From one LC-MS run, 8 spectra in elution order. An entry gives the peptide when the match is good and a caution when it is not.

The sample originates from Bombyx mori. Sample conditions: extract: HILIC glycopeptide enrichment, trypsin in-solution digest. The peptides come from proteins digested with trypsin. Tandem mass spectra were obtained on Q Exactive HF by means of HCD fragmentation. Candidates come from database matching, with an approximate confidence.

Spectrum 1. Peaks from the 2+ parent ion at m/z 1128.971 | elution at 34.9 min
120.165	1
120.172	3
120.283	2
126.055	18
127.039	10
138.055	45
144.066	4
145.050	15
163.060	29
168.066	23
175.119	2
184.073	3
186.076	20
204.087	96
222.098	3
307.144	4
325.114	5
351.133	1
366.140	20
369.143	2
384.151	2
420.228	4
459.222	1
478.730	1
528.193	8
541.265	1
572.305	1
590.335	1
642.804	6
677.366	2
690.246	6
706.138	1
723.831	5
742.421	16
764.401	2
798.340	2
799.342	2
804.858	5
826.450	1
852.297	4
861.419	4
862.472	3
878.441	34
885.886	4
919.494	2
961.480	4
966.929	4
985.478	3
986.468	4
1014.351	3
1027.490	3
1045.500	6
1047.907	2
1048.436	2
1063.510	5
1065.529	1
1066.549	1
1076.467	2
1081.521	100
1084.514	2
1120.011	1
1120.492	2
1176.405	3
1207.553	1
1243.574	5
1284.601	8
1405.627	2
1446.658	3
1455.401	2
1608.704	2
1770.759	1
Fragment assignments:
y2 +C[+57.0215]K: 307.144
y3 +I: 420.228
y5 +GI: 590.335
y6 +S: 677.366
y7 +S: 764.401
b5: 459.222
b6 +I: 572.305
b2-18: 184.073
HexNAc fragment: 138.055
HexNAc fragment: 144.066
HexNAc-2H2O: 168.066
HexNAc-H2O: 186.076
HexNAc: 204.087
HexHexNAc: 366.140
Hex2HexNAc: 528.193
Y1^2: 541.265
Y2^2: 642.804
Y3^2: 723.831
Y4^2: 804.858
Y0: 878.441
Y5^2: 885.886
Y1: 1081.521
Y2: 1284.601
Y3: 1446.658
Y4: 1608.704
Y5: 1770.759
Top candidate: NSSGIIC[+57.0215]K carrying about 1378 Da of N-glycan of unsettled composition
ID confidence: 90%
Observed mass: 2255.927 Da

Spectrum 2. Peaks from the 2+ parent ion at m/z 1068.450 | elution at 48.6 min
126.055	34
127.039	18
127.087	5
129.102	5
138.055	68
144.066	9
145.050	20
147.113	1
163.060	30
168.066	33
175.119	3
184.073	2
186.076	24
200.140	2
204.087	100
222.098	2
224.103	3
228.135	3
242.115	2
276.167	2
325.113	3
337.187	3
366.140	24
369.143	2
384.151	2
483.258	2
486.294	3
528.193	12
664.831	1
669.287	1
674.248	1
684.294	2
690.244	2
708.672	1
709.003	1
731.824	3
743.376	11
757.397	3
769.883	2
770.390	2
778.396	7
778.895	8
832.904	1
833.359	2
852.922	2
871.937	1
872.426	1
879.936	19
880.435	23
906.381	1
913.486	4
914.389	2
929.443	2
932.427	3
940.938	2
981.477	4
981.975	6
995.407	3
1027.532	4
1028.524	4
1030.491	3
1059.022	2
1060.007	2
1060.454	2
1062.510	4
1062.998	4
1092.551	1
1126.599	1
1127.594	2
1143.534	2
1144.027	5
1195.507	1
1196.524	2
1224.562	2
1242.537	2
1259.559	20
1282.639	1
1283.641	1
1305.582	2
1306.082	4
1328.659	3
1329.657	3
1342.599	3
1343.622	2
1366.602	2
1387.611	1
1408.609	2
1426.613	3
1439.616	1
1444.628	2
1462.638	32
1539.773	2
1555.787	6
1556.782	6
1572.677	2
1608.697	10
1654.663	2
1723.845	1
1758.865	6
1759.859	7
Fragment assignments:
y1 +K: 147.113
y4 +PEL: 486.294
y6 +PC[+57.0215]: 743.376
y7 +E: 872.426
y8 +G: 929.443
y9 +T: 1030.491
y1-18: 129.102
HexNAc fragment: 138.055
HexNAc fragment: 144.066
HexNAc-2H2O: 168.066
HexNAc-H2O: 186.076
HexNAc: 204.087
HexHexNAc: 366.140
Hex2HexNAc: 528.193
Y1^2: 731.824
Y2^2: 833.359
Y3^2: 914.389
Y4^2: 995.407
Y0: 1259.559
Y1: 1462.638
Y1+Fuc: 1608.697
Top candidate: N[+876.3223]DTGEPC[+57.0215]PELK
ID confidence: 90%
Mods: an N-glycan of composition HexNAc2Hex2Fuc1 on N1 and carbamidomethylation on C7
Explained intensity: 53%
Observed mass: 2134.885 Da
Order not shown by the fragments: N1-D2, P6-C7, P8-L10

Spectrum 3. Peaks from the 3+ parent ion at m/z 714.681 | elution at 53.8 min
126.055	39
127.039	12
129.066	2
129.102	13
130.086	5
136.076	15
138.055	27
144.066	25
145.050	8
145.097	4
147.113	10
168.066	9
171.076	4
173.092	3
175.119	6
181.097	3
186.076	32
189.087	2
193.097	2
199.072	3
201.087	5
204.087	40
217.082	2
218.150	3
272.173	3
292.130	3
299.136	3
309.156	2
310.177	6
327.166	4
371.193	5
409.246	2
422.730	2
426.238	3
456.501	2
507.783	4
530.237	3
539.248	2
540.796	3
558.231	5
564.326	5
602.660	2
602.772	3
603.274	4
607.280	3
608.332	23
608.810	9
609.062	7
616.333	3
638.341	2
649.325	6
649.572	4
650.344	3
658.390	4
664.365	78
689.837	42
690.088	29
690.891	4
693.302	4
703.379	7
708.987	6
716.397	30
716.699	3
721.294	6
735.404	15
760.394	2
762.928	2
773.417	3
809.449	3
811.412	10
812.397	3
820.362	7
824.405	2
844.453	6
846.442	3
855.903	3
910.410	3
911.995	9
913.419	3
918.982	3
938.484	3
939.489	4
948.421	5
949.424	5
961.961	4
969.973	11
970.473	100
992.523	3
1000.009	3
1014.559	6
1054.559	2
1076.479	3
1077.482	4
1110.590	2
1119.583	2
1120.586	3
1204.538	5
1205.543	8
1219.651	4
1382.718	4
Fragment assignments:
y1 +K: 147.113
y2 +Y: 310.177
y3 +V: 409.246
y6 +PTQ: 735.404
y9 +QQQ: 1119.583
y13^2: 824.405
b2 +YQ: 292.130
b4 +EH: 558.231
b5 +Y: 721.294
b6 +V: 820.362
b7 +Q: 948.421
b8 +Q: 1076.479
b9 +Q: 1204.538
b9^2: 602.772
y1-18: 129.102
y1-17: 130.086
y7-17: 846.442
a4: 530.237
a5: 693.302
HexNAc fragment: 138.055
HexNAc fragment: 144.066
HexNAc-2H2O: 168.066
HexNAc-H2O: 186.076
HexNAc: 204.087
Y0^2: 969.973
internal QPT-18: 309.156
internal QPT: 327.166
internal PTQV: 426.238
imm. Y: 136.076
b9^2 isotope: 603.274
b7 isotope: 949.424
b8 isotope: 1077.482
y9 isotope: 1120.586
Top candidate: YQEHYVQQQPT[+203.0794]QVYK
ID confidence: 90%
Mods: O-linked sugar of composition HexNAc1 on T11
Explained intensity: 32%
Observed mass: 2141.021 Da
Order not shown by the fragments: Y1-Q2, E3-H4, P10-Q12

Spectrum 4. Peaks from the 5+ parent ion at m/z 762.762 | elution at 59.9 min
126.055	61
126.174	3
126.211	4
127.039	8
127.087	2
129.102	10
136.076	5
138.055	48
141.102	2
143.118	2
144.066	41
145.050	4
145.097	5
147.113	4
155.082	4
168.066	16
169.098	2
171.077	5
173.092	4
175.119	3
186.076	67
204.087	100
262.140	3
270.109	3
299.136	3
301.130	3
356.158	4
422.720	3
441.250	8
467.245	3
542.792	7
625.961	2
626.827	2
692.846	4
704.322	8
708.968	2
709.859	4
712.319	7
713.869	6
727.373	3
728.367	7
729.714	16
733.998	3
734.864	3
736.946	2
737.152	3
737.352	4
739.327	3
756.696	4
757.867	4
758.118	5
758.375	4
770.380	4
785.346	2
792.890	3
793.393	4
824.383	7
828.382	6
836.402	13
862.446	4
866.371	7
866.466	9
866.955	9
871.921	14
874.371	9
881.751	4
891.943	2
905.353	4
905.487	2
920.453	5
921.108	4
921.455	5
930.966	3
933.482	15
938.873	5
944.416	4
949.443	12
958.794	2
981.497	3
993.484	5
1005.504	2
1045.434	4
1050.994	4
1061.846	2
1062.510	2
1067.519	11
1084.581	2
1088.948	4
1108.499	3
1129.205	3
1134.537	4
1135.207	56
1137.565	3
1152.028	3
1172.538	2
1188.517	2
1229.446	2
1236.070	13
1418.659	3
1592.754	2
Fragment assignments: no assignments
Top candidate: no reliable match
Observed mass: 3808.774 Da

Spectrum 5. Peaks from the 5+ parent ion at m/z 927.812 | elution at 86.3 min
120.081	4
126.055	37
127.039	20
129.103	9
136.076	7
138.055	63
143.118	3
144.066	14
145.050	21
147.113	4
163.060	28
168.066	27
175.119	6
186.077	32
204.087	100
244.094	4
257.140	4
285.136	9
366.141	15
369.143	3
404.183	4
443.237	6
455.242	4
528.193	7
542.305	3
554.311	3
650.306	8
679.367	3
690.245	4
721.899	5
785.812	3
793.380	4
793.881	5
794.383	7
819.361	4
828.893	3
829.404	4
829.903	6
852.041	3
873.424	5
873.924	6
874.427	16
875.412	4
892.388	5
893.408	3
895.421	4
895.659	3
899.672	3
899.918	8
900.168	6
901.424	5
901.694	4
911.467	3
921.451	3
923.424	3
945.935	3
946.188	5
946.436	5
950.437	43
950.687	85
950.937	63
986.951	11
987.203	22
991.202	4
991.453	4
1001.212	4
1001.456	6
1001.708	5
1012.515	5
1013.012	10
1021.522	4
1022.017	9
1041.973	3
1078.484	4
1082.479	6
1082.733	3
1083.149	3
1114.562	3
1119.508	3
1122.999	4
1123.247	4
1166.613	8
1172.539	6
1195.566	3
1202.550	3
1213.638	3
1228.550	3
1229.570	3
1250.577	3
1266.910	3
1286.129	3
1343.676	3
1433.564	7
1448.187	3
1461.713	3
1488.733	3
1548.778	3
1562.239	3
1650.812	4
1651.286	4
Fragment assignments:
y1 +R: 175.119
y4 +PGN: 443.237
y5 +V: 542.305
y6 +H: 679.367
y10: 1202.550
y11^2 +P: 650.306
y15^2: 901.424
y20^2: 1195.566
b2 +HF: 285.136
b4 +GL: 455.242
b5 +V: 554.311
b18^2: 946.436
a2: 257.140
HexNAc fragment: 138.055
HexNAc fragment: 144.066
HexNAc-2H2O: 168.066
HexNAc-H2O: 186.077
HexNAc: 204.087
HexHexNAc: 366.141
Hex2HexNAc: 528.193
Y0^4: 899.672
Y1^4: 950.437
Y1+Fuc^4: 986.951
Y2^4: 1001.212
Y1^3: 1266.910
imm. F: 120.081
imm. Y: 136.076
Y0^4 isotope: 899.918
Y0^4 2nd isotope: 900.168
Y1^4 isotope: 950.687
Y1^4 2nd isotope: 950.937
Y1+Fuc^4 isotope: 987.203
Y2^4 isotope: 1001.456
Y2^4 2nd isotope: 1001.708
Top candidate: HFGLVSGGSYN[+1038.3751]SSQGC[+57.0215]RPYEIPPC[+57.0215]EHHVPGNR picked at isotope +1
ID confidence: 90%
Mods: an N-glycan of composition HexNAc2Hex3Fuc1 on N11, carbamidomethylation on C16 and carbamidomethylation on C24
Explained intensity: 61%
Observed mass: 4634.024 Da (M+1 peak)
Order not shown by the fragments: H1-F2, G3-L4, S6-S12, S13-R17, Y19-I21, P23-H26, P29-N31

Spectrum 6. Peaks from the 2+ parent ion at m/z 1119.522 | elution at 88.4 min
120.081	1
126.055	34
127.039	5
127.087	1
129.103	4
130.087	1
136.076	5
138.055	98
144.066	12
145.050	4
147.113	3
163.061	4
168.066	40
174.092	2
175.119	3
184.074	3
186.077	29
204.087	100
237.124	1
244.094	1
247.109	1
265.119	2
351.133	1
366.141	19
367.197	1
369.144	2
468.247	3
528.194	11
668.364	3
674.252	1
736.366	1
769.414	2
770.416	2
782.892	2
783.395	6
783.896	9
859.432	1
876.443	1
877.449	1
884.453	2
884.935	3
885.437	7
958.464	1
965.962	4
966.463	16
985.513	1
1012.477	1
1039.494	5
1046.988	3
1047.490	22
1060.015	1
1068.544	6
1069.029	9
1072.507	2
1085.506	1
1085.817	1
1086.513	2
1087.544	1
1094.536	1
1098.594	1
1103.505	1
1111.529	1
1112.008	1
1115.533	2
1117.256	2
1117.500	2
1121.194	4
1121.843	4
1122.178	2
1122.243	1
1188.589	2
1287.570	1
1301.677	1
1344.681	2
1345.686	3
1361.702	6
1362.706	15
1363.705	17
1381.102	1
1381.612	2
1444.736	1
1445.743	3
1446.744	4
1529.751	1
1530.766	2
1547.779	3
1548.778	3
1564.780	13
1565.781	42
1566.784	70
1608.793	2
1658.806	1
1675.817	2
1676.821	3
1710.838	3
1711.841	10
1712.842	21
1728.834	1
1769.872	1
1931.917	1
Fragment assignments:
y1 +K: 147.113
y3 +GY: 367.197
y4 +T: 468.247
y6 +SI: 668.364
y7 +T: 769.414
b2 +YT: 265.119
y1-18: 129.103
y1-17: 130.087
b2-18: 247.109
b8-18: 876.443
a2: 237.124
HexNAc fragment: 138.055
HexNAc fragment: 144.066
HexNAc-2H2O: 168.066
HexNAc-H2O: 186.077
HexNAc: 204.087
HexHexNAc: 366.141
Hex2HexNAc: 528.194
Y1^2: 782.892
Y0: 1361.702
Y1: 1564.780
Y1+Fuc: 1710.838
imm. Y: 136.076
b8-18 isotope: 877.449
Top candidate: YTLTNTSITGYK plus an N-glycan near 876 Da; its composition is open
ID confidence: 90%
Observed mass: 2237.029 Da

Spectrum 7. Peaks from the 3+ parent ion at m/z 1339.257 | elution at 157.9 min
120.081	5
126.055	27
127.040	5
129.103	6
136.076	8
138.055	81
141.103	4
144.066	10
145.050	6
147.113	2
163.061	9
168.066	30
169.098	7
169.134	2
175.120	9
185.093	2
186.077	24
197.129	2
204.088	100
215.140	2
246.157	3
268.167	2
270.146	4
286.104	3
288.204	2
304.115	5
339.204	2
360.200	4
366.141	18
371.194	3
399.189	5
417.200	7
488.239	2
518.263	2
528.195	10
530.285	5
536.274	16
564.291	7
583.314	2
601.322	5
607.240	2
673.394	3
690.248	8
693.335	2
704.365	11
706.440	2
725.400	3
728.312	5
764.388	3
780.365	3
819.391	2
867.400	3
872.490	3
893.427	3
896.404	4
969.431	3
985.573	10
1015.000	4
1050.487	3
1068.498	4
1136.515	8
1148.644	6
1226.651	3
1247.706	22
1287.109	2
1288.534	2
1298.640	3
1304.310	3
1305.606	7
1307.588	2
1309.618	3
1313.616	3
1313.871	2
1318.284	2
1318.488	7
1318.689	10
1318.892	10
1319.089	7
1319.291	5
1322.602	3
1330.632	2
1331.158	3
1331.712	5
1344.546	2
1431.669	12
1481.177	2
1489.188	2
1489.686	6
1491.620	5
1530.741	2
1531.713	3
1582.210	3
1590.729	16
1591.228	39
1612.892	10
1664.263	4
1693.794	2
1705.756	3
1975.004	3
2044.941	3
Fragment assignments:
y1 +R: 175.120
y2 +A: 246.157
y3 +N: 360.200
y5 +GF: 564.291
y6 +E: 693.335
y7 +S: 780.365
y8 +S: 867.400
y11 +FC[+57.0215]N: 1288.534
b3 +SDT: 304.115
b4 +L: 417.200
b5 +I: 530.285
b6 +A: 601.322
b7 +Y: 764.388
b8 +E: 893.427
b10 +NE: 1136.515
b3-18: 286.104
b4-18: 399.189
b6-18: 583.314
HexNAc fragment: 138.055
HexNAc fragment: 144.066
HexNAc-2H2O: 168.066
HexNAc-H2O: 186.077
HexNAc: 204.088
HexHexNAc: 366.141
Hex2HexNAc: 528.195
Y0^2: 1489.188
Y1^2: 1590.729
internal TL-18: 197.129
internal TL: 215.140
imm. F: 120.081
imm. Y: 136.076
Y0^2 isotope: 1489.686
Y1^2 isotope: 1591.228
Top candidate: SDTLIAYENEPEITIFC[+57.0215]NSSEGFNAR plus an N-glycan near 1038 Da; its composition is open
ID confidence: 90%
Observed mass: 4014.749 Da

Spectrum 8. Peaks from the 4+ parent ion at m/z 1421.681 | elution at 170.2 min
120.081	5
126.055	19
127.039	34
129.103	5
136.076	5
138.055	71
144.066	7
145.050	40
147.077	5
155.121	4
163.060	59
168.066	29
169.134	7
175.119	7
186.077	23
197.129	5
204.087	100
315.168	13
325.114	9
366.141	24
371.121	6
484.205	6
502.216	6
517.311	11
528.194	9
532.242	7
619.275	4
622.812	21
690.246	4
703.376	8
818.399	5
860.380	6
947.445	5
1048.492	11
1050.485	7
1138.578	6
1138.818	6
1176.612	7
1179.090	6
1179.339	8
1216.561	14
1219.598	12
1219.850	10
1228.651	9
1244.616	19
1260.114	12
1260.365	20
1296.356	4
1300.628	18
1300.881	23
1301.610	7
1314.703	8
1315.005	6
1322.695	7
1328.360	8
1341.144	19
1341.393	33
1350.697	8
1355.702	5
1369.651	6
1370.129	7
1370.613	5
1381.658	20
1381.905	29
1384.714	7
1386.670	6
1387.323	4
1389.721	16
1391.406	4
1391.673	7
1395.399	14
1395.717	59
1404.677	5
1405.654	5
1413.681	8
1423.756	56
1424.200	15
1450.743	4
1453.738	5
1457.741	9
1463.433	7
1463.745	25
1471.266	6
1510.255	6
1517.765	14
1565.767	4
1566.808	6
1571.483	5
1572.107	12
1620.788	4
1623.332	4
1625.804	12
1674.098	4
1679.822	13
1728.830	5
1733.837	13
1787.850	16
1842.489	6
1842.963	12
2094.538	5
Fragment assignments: no assignments
Top candidate: not identified
Observed mass: 5682.695 Da